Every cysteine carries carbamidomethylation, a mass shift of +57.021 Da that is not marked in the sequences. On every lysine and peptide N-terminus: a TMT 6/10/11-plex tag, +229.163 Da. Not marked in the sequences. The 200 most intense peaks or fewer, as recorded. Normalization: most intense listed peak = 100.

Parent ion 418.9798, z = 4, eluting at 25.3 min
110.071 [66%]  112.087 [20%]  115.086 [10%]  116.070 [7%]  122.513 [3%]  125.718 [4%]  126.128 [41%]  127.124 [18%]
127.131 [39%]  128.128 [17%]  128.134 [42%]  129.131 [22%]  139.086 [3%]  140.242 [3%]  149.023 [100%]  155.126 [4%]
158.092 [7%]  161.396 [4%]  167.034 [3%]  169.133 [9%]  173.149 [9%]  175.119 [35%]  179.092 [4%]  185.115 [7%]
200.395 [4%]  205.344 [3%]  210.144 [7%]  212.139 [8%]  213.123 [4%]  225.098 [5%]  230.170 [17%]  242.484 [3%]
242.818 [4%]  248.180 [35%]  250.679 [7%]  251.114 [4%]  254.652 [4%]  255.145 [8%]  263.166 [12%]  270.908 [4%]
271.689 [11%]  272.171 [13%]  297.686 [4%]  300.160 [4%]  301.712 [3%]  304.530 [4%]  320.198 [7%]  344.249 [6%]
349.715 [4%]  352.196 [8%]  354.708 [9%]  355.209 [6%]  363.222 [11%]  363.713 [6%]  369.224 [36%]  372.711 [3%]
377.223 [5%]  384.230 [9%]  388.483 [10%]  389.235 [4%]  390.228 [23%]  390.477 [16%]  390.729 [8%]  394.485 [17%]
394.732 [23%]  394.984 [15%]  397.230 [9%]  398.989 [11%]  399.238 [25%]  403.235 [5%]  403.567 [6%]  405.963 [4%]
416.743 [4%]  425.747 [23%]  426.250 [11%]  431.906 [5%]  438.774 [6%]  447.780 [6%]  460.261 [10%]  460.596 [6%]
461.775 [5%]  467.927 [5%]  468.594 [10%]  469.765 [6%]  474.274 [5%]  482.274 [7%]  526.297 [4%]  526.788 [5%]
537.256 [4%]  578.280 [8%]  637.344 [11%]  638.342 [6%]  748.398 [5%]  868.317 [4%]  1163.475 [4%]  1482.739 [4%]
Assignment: RRNS(+79.97)PVERPPR (confidence 0.99)
Chemical formula: C64[13C]4H119N25[15N]O21P; Calculated mass: 1671.8885 Da; Mass error: +0.9 ppm; Share of listed intensity explained: 43%; From protein: Ubiquitin carboxyl-terminal hydrolase 19 (USP19, O94966); Location: 1213-1223; Taxon: Homo sapiens; Order not shown by the fragments: R1-R2, N3-S4, V6-E7
Matched peaks:
128.134 reporter
126.128 reporter
127.131 reporter
369.224 y3
175.119 y1
425.747 y7++
129.131 reporter
112.087 imm(R-NH3)
127.124 reporter
128.128 reporter
230.170 cleaved tag
394.485 precursor-H3PO4++++
272.171 y2
263.166 y4++
637.344 y5-NH3
271.689 b2++
426.250 y7++ 13C
363.222 b4-H3PO4++
460.261 y8-H3PO4++
255.145 y2-NH3
352.196 y3-NH3
185.115 y3++
320.198 b3-NH3++
158.092 y1-NH3
482.274 int(PVER)
638.342 y5-NH3 13C
377.223 y6++
416.743 y7-H2O++
254.652 y4-NH3++

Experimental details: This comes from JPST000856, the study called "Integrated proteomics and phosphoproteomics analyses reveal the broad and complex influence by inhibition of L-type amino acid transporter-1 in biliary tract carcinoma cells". The sample analysed here came from Homo sapiens. Sample conditions: strain: HuCCT1; material: biliary tract cancer cells; extract: IMAC phosphopeptide enrichment. Digestion protease: trypsin. Tandem mass spectra were obtained on Q Exactive.